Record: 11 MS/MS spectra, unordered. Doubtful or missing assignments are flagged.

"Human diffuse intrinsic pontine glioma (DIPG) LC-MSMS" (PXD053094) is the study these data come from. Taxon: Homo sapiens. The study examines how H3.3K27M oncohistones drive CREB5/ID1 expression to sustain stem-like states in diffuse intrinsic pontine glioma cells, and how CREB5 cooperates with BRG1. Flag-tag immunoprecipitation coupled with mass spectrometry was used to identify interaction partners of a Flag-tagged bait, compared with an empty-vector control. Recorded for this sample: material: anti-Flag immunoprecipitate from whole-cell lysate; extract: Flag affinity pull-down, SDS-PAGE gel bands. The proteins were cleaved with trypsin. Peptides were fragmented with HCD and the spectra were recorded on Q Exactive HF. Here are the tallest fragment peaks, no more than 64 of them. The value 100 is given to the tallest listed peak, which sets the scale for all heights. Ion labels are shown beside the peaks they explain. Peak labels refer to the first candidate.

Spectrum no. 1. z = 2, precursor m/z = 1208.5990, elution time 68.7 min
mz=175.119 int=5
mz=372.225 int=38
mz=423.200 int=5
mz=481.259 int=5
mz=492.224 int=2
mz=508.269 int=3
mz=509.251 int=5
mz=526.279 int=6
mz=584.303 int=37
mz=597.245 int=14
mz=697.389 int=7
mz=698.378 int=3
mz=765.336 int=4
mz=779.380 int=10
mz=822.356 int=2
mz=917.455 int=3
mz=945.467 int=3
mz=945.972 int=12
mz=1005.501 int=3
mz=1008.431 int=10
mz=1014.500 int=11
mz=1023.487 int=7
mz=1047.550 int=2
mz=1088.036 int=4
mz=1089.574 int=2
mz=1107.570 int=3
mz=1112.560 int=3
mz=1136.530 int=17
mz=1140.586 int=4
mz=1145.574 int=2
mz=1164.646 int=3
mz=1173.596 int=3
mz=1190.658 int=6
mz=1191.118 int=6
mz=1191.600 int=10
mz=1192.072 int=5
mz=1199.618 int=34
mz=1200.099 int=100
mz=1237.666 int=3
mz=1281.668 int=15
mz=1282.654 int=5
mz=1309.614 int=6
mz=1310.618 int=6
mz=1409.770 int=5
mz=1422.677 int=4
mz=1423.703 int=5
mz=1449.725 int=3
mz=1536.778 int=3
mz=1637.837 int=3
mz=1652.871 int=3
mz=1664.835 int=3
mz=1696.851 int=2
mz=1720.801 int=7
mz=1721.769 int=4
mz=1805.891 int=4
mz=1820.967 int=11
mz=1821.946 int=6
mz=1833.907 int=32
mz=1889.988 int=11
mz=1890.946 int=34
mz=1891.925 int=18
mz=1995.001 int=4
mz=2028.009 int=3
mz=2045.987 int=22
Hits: none found
Measured neutral mass: 2415.183 Da

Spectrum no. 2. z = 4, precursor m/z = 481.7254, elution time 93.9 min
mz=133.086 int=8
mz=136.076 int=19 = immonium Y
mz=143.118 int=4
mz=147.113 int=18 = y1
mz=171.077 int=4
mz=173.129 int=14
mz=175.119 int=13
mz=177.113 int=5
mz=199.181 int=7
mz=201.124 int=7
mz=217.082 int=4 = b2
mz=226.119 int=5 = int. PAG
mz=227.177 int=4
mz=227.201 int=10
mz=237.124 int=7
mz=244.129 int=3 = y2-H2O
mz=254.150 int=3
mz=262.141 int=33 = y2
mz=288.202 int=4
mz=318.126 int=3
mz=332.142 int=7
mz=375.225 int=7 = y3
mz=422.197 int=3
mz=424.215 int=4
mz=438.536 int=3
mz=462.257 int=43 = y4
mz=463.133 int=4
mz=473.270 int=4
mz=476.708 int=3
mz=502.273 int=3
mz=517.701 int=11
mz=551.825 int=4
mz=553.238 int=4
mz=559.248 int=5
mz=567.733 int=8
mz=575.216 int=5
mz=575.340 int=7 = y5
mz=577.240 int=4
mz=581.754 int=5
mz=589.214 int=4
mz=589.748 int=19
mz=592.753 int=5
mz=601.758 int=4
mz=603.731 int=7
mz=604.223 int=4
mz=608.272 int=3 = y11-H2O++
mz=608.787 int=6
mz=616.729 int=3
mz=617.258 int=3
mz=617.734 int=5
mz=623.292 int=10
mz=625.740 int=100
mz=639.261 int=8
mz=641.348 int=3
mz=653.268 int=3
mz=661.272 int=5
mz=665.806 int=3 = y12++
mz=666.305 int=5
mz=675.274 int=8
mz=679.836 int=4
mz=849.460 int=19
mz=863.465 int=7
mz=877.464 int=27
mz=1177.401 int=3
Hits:
1) TDITYPAGFMDVISIDK with a calcium ion in place of two protons (+37.947 Da); the site is not settled (confidence 90%)
Protein match: Small ribosomal subunit protein eS4, X isoform (RPS4X, P62701) | Taxon: Homo sapiens | Measured neutral mass: 1922.872 Da

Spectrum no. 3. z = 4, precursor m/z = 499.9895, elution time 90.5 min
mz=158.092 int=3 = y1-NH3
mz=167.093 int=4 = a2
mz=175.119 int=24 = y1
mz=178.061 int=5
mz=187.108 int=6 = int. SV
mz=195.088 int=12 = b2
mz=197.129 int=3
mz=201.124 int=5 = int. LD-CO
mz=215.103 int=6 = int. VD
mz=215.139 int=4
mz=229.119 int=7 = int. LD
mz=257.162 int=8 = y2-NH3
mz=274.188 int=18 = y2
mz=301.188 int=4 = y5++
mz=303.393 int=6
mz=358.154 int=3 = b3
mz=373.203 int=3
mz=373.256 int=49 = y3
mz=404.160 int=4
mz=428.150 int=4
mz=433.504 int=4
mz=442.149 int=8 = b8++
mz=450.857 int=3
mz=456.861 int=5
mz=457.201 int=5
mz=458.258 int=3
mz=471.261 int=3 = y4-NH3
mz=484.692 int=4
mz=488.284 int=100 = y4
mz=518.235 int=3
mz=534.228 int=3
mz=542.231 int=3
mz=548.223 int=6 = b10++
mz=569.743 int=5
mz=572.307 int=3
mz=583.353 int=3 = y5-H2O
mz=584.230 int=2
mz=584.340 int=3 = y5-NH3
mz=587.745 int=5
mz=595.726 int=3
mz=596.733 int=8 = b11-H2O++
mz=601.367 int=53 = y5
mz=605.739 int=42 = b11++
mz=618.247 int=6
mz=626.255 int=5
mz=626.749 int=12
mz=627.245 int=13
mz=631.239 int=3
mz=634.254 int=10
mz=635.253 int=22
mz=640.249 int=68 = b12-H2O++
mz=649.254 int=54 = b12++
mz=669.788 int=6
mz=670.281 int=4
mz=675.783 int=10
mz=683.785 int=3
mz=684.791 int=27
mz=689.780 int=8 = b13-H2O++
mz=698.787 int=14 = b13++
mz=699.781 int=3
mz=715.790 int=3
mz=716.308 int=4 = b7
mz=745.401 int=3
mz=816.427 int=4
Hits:
1) GHYTEGAELVDSVLDVVR with a calcium ion in place of two protons (+37.947 Da) (unlocalised) (confidence 90%)
Measured neutral mass: 1995.929 Da

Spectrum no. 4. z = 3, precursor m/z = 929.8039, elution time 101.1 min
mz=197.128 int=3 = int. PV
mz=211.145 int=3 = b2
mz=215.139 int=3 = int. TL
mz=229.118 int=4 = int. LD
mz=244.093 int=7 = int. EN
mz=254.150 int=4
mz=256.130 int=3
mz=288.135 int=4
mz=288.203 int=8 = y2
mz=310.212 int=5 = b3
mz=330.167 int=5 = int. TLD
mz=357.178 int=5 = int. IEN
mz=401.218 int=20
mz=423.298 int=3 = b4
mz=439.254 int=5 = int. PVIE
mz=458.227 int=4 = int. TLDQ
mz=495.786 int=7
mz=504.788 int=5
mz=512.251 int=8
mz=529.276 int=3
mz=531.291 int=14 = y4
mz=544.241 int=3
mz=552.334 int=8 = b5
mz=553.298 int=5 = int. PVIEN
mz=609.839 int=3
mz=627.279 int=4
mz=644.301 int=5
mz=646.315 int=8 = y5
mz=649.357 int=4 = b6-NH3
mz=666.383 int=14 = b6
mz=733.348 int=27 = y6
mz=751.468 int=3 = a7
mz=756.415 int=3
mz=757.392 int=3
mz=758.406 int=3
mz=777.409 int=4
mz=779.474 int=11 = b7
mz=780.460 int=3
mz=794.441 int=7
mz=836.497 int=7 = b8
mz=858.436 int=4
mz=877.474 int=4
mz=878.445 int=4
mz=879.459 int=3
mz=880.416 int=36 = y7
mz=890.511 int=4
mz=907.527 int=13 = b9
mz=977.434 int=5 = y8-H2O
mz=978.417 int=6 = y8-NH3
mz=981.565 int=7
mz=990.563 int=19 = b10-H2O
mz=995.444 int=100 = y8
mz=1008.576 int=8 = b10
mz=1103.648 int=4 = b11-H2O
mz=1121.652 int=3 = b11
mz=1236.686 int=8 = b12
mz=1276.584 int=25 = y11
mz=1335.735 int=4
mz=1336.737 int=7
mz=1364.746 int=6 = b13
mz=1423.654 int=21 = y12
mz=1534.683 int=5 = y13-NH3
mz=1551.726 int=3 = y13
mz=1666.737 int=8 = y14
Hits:
1) IPVIENLGATLDQFD(-h2o)AIDFSDNEIR (confidence 85%)
Chemical formula: C124H191N31O42 | Monoisotopic mass: 2786.3763 Da | Bonds covered: 19 of 24 | Protein match: U2 small nuclear ribonucleoprotein A' (SNRPA1, P09661) | Taxon: Homo sapiens | Measured neutral mass: 2786.390 Da | Residues the ladder does not order: I1-P2, D15-I17, N22-E23, I24-R25

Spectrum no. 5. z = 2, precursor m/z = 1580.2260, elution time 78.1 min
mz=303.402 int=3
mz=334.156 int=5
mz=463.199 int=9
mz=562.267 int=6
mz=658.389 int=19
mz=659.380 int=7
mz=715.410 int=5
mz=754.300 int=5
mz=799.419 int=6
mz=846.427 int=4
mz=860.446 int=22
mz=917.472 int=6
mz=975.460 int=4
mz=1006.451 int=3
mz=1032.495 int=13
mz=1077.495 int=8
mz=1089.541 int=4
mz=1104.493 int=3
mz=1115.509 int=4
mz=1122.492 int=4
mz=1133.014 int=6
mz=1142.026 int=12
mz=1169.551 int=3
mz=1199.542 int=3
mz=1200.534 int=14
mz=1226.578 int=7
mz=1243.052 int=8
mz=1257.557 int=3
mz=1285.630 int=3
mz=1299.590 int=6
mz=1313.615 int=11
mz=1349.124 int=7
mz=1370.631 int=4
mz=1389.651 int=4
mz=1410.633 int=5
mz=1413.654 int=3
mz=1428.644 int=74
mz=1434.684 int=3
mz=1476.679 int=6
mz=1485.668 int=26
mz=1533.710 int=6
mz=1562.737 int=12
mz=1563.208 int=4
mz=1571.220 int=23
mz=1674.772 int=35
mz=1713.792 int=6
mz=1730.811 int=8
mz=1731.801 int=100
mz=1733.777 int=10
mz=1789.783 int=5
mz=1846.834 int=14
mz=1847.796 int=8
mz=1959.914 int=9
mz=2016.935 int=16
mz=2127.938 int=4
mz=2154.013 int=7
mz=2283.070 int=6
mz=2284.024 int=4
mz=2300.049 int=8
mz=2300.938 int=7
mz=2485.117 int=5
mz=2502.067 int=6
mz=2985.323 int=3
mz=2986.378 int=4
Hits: unassigned
Measured neutral mass: 3158.437 Da

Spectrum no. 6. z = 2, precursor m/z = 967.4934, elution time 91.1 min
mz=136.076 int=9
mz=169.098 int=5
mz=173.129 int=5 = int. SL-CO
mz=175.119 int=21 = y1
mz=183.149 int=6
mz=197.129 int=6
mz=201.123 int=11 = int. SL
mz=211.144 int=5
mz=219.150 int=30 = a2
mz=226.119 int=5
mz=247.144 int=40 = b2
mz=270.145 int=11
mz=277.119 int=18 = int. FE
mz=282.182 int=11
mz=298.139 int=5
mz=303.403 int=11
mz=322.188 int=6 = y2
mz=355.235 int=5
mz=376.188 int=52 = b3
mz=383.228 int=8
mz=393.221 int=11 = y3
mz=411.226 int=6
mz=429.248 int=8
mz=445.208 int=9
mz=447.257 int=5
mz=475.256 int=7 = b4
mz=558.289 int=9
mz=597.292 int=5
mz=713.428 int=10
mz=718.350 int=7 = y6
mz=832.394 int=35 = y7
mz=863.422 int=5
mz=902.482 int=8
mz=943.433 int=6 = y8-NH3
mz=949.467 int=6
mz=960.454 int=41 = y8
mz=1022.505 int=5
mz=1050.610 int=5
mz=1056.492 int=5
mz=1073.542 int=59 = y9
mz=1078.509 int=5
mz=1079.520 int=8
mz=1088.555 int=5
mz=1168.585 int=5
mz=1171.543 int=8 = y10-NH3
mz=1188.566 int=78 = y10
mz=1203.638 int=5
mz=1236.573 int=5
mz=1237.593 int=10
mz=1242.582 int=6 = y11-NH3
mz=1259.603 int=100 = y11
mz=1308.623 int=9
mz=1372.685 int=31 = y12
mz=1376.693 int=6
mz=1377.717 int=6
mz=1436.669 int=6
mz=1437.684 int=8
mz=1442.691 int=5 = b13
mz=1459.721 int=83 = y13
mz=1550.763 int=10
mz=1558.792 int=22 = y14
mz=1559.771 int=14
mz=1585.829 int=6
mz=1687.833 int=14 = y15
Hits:
1) VFEVSLADLQND(-h2o)EVAFR (confidence 60%)
2) VFEVSLADLQNDE(-h2o)VAFR (confidence 25%)
Localization is not certain.
Protein match: Small ribosomal subunit protein eS1 (RPS3A, P61247) | Taxon: Homo sapiens | Measured neutral mass: 1932.972 Da

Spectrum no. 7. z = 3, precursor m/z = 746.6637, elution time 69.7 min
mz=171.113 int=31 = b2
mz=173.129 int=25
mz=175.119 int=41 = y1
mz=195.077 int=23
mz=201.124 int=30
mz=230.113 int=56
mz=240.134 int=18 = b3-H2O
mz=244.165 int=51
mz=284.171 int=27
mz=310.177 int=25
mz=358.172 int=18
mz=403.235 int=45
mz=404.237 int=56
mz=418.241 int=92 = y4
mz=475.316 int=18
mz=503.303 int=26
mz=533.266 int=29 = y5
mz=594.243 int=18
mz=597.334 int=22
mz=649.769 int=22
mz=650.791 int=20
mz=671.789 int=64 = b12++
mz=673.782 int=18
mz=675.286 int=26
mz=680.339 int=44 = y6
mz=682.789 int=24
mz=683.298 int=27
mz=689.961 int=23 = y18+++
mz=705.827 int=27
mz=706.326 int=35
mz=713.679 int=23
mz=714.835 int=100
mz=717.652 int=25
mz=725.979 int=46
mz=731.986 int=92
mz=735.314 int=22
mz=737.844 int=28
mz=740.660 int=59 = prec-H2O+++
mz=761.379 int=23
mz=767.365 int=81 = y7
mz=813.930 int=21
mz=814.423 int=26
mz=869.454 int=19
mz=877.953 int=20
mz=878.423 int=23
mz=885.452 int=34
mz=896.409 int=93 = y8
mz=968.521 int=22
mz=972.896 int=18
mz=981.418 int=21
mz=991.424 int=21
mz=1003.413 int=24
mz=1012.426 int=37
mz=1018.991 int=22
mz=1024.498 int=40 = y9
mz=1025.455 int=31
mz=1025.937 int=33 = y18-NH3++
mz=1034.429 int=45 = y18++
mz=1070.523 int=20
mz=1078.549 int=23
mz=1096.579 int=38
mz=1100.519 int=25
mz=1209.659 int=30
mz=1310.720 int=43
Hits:
1) GLSEDTTEETLKESFDGSVR with a calcium ion in place of two protons (+37.947 Da); the site is not settled (confidence 40%)
Measured neutral mass: 2236.969 Da

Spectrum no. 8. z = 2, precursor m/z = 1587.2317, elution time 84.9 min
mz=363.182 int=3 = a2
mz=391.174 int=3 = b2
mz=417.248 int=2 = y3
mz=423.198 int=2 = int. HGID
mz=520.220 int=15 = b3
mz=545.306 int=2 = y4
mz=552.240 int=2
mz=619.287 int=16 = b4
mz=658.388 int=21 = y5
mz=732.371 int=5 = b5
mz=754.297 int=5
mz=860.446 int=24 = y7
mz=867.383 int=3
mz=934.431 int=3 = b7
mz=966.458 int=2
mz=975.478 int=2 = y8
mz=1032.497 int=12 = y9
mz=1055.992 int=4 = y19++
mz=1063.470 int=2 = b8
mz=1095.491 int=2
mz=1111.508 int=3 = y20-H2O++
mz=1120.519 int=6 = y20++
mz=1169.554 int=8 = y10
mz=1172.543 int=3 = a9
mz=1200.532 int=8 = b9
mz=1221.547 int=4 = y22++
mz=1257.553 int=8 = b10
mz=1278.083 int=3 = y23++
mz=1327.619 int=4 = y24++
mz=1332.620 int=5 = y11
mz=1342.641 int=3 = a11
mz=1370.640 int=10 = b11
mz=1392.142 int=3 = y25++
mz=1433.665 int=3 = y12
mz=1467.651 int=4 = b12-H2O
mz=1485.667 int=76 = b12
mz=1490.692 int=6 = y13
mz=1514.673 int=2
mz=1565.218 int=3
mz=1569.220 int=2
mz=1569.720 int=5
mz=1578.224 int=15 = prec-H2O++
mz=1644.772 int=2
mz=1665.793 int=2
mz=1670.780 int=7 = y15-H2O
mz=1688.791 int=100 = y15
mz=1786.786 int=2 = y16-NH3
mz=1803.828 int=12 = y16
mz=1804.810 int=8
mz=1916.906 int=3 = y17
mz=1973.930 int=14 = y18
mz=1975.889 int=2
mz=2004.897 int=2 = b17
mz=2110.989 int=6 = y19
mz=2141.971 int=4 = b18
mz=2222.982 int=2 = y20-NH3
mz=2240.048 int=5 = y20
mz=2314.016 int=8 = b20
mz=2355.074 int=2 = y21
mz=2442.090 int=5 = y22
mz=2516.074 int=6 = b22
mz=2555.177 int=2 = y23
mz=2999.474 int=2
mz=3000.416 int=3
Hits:
1) (cam)-FWEVISDEHGIDPTGTYHGDSDLQLER (confidence 70%)
Measured neutral mass: 3172.449 Da

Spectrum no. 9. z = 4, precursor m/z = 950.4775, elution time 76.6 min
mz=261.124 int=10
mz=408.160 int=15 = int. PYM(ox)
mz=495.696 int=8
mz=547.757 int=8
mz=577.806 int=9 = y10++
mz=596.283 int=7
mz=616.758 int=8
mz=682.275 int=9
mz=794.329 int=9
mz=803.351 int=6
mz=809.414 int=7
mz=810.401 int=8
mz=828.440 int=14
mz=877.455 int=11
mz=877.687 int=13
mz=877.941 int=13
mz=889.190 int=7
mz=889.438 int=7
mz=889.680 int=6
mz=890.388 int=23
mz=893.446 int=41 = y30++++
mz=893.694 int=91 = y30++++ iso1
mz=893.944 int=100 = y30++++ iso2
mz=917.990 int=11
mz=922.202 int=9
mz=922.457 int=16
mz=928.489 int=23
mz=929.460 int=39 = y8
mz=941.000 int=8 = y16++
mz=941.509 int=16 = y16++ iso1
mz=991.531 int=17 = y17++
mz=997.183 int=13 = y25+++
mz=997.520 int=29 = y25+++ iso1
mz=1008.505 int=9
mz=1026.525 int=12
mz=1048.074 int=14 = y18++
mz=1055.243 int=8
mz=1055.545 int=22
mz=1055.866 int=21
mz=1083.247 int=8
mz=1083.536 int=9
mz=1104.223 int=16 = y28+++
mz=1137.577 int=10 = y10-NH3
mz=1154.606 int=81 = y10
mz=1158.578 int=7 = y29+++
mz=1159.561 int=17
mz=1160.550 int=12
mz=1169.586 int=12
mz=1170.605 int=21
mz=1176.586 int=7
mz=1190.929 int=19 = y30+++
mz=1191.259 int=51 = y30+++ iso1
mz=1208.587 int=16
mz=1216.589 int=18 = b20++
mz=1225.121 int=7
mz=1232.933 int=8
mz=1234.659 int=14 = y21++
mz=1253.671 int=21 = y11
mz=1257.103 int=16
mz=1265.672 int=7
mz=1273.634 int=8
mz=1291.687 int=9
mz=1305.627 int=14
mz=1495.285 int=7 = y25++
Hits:
1) INPYM(ox)SSPC(pam)HIEMILTEKEQIVPKPEEEVAQK via the M+1 peak (confidence 80%)
2) IN(deam)PYM(ox)SSPC(pam)HIEMILTEKEQIVPKPEEEVAQK (confidence 5%)
A deamidated peptide is hard to tell from a heavier isotope of the unmodified one.
Protein match: Large ribosomal subunit protein uL22 (RPL17, P18621) | Taxon: Homo sapiens | Measured neutral mass: 3797.881 Da (M+1 peak)

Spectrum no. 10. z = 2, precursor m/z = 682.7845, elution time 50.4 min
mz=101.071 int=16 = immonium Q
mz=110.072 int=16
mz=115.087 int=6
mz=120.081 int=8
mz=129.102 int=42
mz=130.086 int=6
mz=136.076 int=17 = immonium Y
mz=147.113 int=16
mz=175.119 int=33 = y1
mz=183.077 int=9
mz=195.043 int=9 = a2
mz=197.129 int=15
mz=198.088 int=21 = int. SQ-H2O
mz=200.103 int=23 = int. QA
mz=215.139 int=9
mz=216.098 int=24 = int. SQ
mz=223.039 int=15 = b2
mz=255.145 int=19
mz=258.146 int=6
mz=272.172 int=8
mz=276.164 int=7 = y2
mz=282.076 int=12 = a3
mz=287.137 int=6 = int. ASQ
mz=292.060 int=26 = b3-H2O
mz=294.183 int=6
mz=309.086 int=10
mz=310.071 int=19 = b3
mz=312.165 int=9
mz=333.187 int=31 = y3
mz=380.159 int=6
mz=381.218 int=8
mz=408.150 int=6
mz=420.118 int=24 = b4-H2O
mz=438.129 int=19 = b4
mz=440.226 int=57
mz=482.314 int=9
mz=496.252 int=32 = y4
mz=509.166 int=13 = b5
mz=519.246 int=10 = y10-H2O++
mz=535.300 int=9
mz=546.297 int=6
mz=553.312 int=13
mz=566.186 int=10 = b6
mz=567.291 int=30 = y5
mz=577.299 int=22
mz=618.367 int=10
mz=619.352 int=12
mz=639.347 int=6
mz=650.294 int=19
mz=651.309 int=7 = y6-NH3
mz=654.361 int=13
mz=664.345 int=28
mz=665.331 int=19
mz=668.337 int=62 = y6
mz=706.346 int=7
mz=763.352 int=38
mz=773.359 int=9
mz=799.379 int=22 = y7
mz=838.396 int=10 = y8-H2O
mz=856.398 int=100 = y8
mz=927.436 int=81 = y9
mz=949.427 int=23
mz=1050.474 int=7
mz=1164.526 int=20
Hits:
1) C(triox)ASQAGMTAYGTR (confidence 85%)
Chemical formula: C52H85N17O22S2 | Monoisotopic mass: 1363.5496 Da | Bonds covered: 11 of 12 | Protein match: Calponin-3 (CNN3, Q15417) | Taxon: Homo sapiens | Measured neutral mass: 1363.554 Da | Residues the ladder does not order: C1-A2

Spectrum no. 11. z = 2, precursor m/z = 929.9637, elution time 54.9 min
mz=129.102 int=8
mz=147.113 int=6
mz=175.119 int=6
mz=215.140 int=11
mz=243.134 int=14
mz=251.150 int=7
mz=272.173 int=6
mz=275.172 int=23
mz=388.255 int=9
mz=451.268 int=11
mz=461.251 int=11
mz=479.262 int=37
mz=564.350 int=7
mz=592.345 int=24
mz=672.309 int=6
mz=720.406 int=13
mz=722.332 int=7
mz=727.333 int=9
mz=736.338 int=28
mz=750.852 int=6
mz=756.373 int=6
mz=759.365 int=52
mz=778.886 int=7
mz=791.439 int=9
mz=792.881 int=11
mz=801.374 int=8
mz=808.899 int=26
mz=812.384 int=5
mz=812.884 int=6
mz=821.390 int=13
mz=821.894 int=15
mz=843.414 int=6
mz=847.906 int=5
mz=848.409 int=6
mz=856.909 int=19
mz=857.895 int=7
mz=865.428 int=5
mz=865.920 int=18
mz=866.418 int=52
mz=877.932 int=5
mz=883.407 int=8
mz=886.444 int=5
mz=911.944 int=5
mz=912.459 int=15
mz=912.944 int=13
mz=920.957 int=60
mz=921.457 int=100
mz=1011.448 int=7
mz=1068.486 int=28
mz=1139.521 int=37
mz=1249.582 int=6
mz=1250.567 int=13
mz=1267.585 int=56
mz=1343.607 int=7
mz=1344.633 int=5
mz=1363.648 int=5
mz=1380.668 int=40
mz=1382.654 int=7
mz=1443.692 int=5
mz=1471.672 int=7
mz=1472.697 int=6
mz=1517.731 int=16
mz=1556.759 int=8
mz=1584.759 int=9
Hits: unknown
Measured neutral mass: 1857.913 Da